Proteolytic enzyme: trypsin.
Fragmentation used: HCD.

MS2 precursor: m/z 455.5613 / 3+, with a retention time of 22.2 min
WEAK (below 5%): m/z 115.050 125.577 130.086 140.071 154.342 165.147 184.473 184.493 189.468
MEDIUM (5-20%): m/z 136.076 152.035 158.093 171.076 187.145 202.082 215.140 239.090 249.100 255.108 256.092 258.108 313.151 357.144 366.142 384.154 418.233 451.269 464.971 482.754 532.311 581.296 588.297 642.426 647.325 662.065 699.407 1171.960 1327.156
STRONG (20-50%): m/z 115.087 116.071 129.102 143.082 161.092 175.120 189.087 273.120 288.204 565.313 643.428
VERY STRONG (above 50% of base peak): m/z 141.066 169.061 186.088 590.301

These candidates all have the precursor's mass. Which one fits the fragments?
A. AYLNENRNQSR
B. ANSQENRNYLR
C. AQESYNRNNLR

Option B, ANSQENRNYLR. Matched ions (b and y): 2 for A, 10 for B and 3 for C.

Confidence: 0.99
Assignments:
169.061  b2-NH3
186.088  b2
590.301  y9^2+
175.120  y1
273.120  b3
288.204  y2
565.313  y4
451.269  y3
158.093  a2
482.754  y7^2+
647.325  y10^2+
136.076  immonium Y
581.296  y9-H2O^2+
255.108  b3-H2O
418.233  y6^2+
256.092  b3-NH3
258.108  QE internal
384.154  b4-NH3
202.082  NS internal